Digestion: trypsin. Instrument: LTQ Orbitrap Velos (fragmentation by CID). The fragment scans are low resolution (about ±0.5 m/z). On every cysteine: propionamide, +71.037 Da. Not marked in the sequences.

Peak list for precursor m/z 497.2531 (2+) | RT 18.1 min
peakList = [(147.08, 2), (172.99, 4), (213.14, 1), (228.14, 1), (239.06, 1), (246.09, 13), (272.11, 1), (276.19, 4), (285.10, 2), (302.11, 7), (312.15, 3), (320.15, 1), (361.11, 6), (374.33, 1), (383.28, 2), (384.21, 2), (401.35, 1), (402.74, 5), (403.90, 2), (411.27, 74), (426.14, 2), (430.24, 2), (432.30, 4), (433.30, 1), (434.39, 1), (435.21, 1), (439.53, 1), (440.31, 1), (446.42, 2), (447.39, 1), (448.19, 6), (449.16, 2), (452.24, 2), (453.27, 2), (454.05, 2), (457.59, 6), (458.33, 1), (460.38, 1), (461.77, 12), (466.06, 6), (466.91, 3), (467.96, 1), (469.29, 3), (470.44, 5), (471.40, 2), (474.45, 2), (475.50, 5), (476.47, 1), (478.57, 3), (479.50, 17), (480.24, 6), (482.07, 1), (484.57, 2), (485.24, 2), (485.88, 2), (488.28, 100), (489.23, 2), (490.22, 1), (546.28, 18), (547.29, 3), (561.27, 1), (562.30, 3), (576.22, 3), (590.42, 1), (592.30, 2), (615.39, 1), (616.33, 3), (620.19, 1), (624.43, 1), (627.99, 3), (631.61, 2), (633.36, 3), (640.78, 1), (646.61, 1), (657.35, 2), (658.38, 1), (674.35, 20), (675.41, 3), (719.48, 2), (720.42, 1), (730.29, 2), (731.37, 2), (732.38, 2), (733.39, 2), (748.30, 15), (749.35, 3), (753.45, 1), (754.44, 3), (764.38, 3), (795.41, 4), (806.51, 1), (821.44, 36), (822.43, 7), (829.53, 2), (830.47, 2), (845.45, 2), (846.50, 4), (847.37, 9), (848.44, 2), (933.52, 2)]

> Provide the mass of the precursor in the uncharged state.
The value is 992.492 Da, the product of (m/z − 1.00728) and 2.

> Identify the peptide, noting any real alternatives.
ATFQNADVK [confident, 99%]

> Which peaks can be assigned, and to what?
b2 at 172.99, y2 at 246.09, b3-H2O at 302.11, y3 at 361.11, y7 2+ at 411.27, y4 at 432.30, y4 isotope at 433.30, b4 at 448.19, b4 isotope at 449.16, y8 2+ at 461.77, p-H2O 2+ at 488.28, y5 at 546.28, y5 isotope at 547.29, b5 at 562.30, b6-NH3 at 616.33, b6 at 633.36, y6 at 674.35, y6 isotope at 675.41, b7-H2O at 730.29, b7 at 748.30, b7 isotope at 749.35, y7 at 821.44, y7 isotope at 822.43, b8 at 847.37, b8 isotope at 848.44

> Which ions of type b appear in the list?
b2, b4, b5, b6, b7 and b8.

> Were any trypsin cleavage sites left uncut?
No, none.

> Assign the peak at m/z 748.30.
The peak at m/z 748.30 belongs to b7, i.e. the first 7 residues (ATFQNAD), charge 1+.

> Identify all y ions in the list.
y2, y3, y4, y5, y6, y7 and y8.